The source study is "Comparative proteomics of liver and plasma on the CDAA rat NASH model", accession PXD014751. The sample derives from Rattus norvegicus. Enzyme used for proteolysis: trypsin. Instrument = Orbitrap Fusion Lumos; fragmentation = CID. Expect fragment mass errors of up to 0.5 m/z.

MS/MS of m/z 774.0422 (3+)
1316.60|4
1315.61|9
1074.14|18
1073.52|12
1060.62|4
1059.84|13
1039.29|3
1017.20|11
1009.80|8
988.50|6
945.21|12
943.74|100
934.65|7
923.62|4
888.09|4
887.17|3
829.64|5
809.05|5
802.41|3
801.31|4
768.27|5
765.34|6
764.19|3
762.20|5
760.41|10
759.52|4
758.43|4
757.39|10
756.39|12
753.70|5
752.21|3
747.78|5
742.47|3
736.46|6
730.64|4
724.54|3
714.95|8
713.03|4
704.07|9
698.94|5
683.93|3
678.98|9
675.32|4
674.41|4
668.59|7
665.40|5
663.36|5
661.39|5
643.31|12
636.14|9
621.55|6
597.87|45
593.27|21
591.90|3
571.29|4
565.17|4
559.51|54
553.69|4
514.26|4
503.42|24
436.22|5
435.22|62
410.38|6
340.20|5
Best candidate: (+42.01)-AATEDDRLAGSGEGERLDFLR
Confidence in the match: high
Close rivals: nothing close
Elemental formula: C96H154N30O37 | Monoisotopic mass: 2319.1091 Da | Bond coverage: 11 of 20 | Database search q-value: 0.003 | Source protein: Geranylgeranyl transferase type-1 subunit beta (Pggt1b, P53610) | Observed mass: 2319.105 Da | Order taken from the database: A1-E4, G10-E13, G14-R16, L17-D18
Fragment annotation: 435.22 = y3, 436.22 = y3 13C, 503.42 = y8 2+, 559.51 = y15 3+, 597.87 = y16 3+, 636.14 = y17 3+, 663.36 = y5, 668.59 = y12 2+, 704.07 = y13 2+, 760.41 = y14 2+, 801.31 = b7, 943.74 = b18 2+, 988.50 = y8-NH3, 1017.20 = b19 2+, 1059.84 = y19-H2O 2+ or y19-NH3 2+, 1073.52 = b20 2+, 1315.61 = b13, 1316.60 = b13 13C